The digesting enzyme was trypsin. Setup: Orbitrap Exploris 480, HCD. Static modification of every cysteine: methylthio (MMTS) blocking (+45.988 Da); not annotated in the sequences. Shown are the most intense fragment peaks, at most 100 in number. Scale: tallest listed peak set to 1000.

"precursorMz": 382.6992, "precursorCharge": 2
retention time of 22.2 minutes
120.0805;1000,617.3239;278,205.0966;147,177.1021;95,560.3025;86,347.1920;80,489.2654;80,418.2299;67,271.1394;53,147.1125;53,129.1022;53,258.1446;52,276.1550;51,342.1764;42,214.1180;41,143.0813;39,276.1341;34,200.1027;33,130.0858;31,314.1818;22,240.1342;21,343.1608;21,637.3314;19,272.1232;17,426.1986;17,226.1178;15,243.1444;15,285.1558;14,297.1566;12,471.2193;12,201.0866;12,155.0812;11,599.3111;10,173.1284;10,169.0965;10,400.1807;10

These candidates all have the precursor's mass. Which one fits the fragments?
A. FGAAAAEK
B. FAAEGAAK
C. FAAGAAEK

Candidate A.

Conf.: 0.99
Ion assignments: {"y1": 147.11, "y2": 276.16, "y3": 347.19, "y4": 418.23, "y5": 489.27, "y6": 560.30, "y7": 617.32, "b2": 205.10, "b3": 276.13, "y1-18": 129.10, "y1-17": 130.09, "y2-18": 258.14, "y7-18": 599.31, "a2": 177.10, "AA internal": 143.08, "GAA internal": 200.10, "AE internal": 201.09, "AAA internal": 214.12, "GAAA internal": 271.14, "AAE internal": 272.12, "AAAA internal": 285.16, "AAAE internal": 343.16, "F immonium": 120.08}